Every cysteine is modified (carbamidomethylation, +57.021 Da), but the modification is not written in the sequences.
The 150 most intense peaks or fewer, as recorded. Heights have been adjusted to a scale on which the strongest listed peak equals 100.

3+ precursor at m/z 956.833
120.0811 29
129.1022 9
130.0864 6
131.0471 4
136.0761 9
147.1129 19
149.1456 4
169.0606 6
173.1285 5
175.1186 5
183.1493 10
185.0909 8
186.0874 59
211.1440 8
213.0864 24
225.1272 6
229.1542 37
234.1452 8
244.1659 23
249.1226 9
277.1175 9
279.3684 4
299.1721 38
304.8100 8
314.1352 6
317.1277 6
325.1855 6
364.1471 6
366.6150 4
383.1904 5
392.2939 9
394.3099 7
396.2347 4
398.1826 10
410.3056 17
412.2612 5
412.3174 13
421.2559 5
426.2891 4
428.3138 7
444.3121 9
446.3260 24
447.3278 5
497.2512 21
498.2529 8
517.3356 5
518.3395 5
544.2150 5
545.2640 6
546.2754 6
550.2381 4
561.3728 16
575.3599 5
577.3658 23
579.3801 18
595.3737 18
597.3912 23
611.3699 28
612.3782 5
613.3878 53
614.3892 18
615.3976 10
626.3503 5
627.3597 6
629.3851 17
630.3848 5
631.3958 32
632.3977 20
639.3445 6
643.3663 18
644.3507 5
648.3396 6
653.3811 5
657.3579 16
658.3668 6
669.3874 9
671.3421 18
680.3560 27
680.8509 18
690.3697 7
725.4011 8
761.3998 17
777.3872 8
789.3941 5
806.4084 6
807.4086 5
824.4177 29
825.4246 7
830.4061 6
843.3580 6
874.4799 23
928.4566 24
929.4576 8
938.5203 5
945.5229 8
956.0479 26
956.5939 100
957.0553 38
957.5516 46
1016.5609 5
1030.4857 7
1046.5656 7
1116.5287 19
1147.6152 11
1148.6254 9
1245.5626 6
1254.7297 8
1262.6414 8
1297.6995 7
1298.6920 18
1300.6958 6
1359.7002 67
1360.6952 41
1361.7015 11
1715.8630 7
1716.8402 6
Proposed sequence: GQILTMANPIIGNGGAPDTTALDELGLSK picked at isotope +1 (0.55); GQILTMAN(+0.98)PIIGNGGAPDTTALDELGLSK (0.20); GQILTMANPIIGN(+0.98)GGAPDTTALDELGLSK (0.15)
Taxon: Homo sapiens | Observed mass: 2867.477 Da (M+1 peak)
Peak annotations, assuming the first: y1-H2O 129.1022, y1-NH3 130.0864, y1 147.1129, b2-NH3 169.0606, b2 186.0874, y2 234.1452, b3 299.1721, PDT internal 314.1352, MAN internal 317.1277, NPI internal 325.1855, b4 412.2612, y5 517.3356, y5 13C 518.3395, b6 644.3507, y13-H2O++ 671.3421, y13++ 680.3560, y7 761.3998, y8 874.4799, y9 945.5229, y10 1046.5656, y11 1147.6152, y11 13C 1148.6254, y12 1262.6414, y13 1359.7002, y13 13C 1360.6952, y13 13C2 1361.7015, y18 1715.8630

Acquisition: The sample was taken from Homo sapiens. Sample conditions: material: liver tissue; method: LC-MS/MS, Q Exactive HF. The protease used was trypsin. Dissociation method: HCD.